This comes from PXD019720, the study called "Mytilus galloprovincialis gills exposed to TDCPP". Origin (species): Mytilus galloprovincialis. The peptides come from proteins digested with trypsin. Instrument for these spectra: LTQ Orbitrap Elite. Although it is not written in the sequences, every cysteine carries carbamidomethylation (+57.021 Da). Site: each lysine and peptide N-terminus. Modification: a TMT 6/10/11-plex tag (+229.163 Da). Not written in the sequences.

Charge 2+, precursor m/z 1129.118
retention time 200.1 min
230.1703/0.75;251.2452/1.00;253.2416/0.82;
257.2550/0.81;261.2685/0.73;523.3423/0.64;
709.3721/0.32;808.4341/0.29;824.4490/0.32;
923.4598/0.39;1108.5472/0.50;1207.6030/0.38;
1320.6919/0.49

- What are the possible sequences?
  FSTSGVDGQVIIWDFK (99%)

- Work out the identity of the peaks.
  whole tag	230.1703
y2	523.3423
b5	709.3721
b6	808.4341
y4	824.4490
b7	923.4598
b9	1108.5472
b10	1207.6030
b11	1320.6919

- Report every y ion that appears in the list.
  y2 and y4.

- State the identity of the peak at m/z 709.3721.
  What appears at m/z 709.3721 is b5, namely the first 5 residues (FSTSG), charge 1+.

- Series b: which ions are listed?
  b5, b6, b7, b9, b10 and b11.